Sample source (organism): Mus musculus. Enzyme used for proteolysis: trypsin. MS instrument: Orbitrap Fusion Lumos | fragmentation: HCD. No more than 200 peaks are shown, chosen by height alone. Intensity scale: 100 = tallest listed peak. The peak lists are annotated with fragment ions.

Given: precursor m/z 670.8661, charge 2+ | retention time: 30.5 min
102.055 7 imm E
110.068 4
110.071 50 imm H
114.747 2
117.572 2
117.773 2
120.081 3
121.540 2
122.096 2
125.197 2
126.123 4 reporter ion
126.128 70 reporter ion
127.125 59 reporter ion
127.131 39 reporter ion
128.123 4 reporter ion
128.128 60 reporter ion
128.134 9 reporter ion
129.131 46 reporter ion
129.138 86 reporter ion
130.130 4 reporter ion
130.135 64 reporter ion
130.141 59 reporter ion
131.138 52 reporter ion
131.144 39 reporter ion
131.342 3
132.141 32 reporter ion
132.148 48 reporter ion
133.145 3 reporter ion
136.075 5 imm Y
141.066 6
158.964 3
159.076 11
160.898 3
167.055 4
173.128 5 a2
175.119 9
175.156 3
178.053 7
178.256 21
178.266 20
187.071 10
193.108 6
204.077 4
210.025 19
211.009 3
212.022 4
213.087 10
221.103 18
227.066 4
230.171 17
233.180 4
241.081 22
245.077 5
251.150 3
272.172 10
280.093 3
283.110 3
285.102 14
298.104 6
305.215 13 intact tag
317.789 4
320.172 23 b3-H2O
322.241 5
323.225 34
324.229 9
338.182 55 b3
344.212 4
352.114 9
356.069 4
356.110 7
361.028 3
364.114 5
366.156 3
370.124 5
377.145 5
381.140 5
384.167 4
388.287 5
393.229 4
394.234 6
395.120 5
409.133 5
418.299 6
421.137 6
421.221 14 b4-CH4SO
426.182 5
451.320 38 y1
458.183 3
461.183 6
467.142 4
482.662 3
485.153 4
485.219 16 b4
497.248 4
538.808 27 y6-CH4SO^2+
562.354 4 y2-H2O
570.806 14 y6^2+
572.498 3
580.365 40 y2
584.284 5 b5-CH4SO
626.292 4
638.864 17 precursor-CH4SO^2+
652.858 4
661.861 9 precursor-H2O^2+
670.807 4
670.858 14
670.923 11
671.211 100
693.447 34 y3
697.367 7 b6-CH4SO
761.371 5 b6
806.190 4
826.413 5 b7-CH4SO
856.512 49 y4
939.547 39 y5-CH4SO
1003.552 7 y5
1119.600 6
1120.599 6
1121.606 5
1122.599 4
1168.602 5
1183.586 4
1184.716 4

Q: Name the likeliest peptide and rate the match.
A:
#1 SLHM[+15.9949]YLEK[+304.2071] (high)

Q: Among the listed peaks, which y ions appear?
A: y1, y2, y3, y4, y5 and y6.

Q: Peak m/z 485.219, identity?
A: At m/z 485.219: b4, corresponding to the first 4 residues (SLHM), charge 1+.

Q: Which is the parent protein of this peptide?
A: Enoyl-CoA delta isomerase 1, mitochondrial (Eci1, P42125), residues 276 to 283.